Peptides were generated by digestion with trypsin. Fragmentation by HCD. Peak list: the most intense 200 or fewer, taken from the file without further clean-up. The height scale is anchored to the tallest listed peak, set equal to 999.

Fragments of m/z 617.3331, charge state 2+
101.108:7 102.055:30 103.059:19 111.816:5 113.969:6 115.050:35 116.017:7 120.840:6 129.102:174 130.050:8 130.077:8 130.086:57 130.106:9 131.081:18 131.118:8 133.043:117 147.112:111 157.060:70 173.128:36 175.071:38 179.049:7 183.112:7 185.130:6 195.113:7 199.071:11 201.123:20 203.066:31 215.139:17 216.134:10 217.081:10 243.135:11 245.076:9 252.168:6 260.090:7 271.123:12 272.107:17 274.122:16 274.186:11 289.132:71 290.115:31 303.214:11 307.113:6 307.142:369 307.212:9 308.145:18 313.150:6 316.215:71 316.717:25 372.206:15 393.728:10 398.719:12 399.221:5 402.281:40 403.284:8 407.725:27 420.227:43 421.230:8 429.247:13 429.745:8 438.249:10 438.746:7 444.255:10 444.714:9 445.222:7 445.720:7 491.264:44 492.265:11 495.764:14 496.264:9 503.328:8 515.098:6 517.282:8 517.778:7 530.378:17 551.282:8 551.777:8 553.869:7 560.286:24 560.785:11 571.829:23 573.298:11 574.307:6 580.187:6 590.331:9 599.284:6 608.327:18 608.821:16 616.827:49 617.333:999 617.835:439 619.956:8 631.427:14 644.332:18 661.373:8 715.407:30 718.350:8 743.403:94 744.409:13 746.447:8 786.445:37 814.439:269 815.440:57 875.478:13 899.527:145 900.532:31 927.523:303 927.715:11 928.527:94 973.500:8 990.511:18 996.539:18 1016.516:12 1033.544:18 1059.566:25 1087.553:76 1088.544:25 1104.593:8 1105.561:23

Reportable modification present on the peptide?
Yes, it has carbamidomethylation on C10.

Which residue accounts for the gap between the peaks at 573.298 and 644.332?
The two peaks differ by 71.034; this matches alanine (A), residue mass 71.037.

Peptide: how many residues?
Number of residues: 11.

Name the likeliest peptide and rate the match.
SLSREAVAIC[Carbamidomethyl]K, 99%

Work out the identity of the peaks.
Imm-K (101.108); Imm-E (102.055); y1-H2O (129.102); y1-NH3 (130.086); Imm-C(cam) (133.043); y1 (147.112); a2 (173.128); b2-H2O (183.112); int(AI) (185.130); b2 (201.123); int(IC[Carbamidomethyl]) (274.122); y2-H2O (289.132); y2-NH3 (290.115); y2 (307.142); y2 isotope (308.145); b7++ (372.206); b8-H2O++ (398.719); b8-H2O++ isotope (399.221); b8++ (407.725); y3 (420.227); y3 isotope (421.230); b4 (444.255); y4 (491.264); y4 isotope (492.265); b5 (573.298); b5 isotope (574.307); y5 (590.331); prec-H2O++ (608.327); prec++ (617.333); prec++ isotope (617.835); b6 (644.332); y6 (661.373); a7 (715.407); b7 (743.403); b7 isotope (744.409); a8 (786.445); b8 (814.439); b8 isotope (815.440); a9 (899.527); a9 isotope (900.532); b9 (927.523); b9 isotope (928.527); y9-NH3 (1016.516); y9 (1033.544); a10 (1059.566); b10 (1087.553)

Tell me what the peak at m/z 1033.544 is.
m/z 1033.544 = y9; the last 9 residues (SREAVAICK), charge 1+.

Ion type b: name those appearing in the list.
b2, b4, b5, b6, b7, b8, b9 and b10.